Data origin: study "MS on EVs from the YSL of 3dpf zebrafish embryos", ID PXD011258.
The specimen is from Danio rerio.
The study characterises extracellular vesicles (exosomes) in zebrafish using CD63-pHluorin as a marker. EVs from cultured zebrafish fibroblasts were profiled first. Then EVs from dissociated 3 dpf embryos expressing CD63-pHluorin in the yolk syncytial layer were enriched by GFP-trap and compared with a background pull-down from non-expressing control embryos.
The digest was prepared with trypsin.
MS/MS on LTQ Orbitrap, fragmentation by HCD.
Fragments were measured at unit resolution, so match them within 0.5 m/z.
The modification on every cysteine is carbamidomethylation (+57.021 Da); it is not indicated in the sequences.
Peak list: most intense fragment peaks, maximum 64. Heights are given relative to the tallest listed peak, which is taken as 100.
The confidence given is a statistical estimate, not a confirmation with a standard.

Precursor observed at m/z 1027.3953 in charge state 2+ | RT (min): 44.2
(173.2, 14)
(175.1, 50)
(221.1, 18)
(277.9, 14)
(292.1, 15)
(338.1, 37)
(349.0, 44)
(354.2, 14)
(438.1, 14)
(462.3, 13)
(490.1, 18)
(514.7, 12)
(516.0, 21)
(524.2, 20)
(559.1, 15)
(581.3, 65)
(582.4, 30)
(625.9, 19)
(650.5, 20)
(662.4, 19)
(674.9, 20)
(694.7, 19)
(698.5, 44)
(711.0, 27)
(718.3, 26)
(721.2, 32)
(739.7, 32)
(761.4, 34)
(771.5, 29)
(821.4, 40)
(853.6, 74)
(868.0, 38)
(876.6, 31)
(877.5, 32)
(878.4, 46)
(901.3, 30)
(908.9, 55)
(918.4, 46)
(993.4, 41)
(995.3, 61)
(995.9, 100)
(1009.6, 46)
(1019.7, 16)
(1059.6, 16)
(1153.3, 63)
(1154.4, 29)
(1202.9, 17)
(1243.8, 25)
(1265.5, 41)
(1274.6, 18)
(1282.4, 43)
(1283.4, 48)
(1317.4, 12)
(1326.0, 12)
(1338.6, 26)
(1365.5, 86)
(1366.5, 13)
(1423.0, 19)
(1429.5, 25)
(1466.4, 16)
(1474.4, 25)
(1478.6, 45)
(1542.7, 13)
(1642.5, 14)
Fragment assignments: y13^2 853.6; y5 581.3; y9 1153.3; y1 175.1; y7 878.4; b3 349.0; y10 1282.4; y8 993.4; y2 338.1; b7 901.3; y5+i 582.4; y9+i 1154.4; y6 718.3; y11 1429.5; y4 524.2; b2 221.1; y12 1542.7
Likeliest peptide: GYQYLM(ox)ECDCHGGEYR, 99%
Molecular formula: C85H120N24O30S3; Monoisotopic mass: 2052.7764 Da; Error: -0.2 ppm; Matched intensity: 33%; Organism: Danio rerio; Precursor neutral mass: 2052.776 Da; Order not fixed by the main ion series: G1-Y2, G13-E14